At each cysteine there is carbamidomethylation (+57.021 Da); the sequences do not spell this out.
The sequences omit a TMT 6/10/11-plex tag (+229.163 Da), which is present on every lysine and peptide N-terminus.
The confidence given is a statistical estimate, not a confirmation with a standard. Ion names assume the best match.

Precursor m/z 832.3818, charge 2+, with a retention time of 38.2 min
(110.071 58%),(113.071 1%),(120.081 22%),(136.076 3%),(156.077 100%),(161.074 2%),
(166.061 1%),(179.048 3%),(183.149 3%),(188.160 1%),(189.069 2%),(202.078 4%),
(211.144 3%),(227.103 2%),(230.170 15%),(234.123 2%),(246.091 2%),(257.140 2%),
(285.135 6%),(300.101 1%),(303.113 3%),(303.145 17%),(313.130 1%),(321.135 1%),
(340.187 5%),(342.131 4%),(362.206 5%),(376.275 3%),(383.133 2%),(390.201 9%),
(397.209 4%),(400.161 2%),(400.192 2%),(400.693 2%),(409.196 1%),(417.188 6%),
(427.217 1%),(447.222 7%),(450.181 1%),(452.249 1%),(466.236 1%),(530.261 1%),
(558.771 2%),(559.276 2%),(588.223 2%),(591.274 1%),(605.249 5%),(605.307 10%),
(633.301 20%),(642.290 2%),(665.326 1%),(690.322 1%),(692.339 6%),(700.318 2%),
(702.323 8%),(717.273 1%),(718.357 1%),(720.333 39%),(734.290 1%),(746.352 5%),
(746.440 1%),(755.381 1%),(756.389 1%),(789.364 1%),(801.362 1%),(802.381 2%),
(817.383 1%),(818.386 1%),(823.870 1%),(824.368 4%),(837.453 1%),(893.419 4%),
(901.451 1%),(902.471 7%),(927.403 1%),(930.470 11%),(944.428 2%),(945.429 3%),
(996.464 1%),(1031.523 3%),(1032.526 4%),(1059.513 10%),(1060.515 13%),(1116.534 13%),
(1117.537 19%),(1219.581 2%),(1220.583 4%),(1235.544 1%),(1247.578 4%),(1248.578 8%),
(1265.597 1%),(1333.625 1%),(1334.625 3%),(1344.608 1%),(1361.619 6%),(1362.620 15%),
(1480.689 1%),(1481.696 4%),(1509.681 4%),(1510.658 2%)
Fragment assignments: 110.07 [immonium H]; 120.08 [immonium F]; 156.08 [y1]; 161.07 [int(GM-28)]; 183.15 [int(PL-28)]; 189.07 [int(GM)]; 211.14 [int(PL)]; 230.17 [tag ion]; 246.09 [int(MN)]; 285.14 [y2-18]; 303.11 [int(GMN)]; 303.15 [y2]; 340.19 [int(PLE)]; 362.21 [a1]; 390.20 [b1]; 397.21 [int(PLEG)]; 400.16 [y3-17]; 417.19 [y3]; 427.22 [int(SPLE)]; 447.22 [b2]; 450.18 [int(GMNF)]; 588.22 [y5-17]; 605.25 [y5]; 605.31 [a3]; 633.30 [b3]; 642.29 [int(PLEGMN)]; 692.34 [a4]; 702.32 [b4-18]; 717.27 [y6-17]; 720.33 [b4]; 734.29 [y6]; 817.38 [b5]; 818.39 [b5+i]; 823.87 [precursor-17^2]; 902.47 [a6]; 927.40 [y8-17]; 930.47 [b6]; 944.43 [y8]; 1031.52 [a7]; 1032.53 [a7+i]; 1059.51 [b7]; 1060.52 [b7+i]; 1116.53 [b8]; 1219.58 [a9]; 1247.58 [b9]; 1333.63 [a10]; 1361.62 [b10]
Suggested sequence: CGWSPLEGMNFH
Certainty: secure, 99%
Mods: only the fixed ones
Mass error: +0.3 ppm
Share of listed intensity explained: 76%
Bonds covered: 11 of 11
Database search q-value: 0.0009
Stretches of unproven order: none

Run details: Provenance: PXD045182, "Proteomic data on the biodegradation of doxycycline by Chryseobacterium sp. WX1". The sample was obtained from Chryseobacterium sp. P567. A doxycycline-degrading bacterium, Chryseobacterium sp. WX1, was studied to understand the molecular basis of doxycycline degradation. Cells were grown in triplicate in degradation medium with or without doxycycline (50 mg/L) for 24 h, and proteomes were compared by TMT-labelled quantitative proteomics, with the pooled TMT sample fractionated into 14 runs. Conditions of this sample: strain: WX1; material: cells; time: 24 h; medium: doxycycline degradation medium. Proteins were digested with trypsin. Acquired on Orbitrap Exploris 480 with HCD.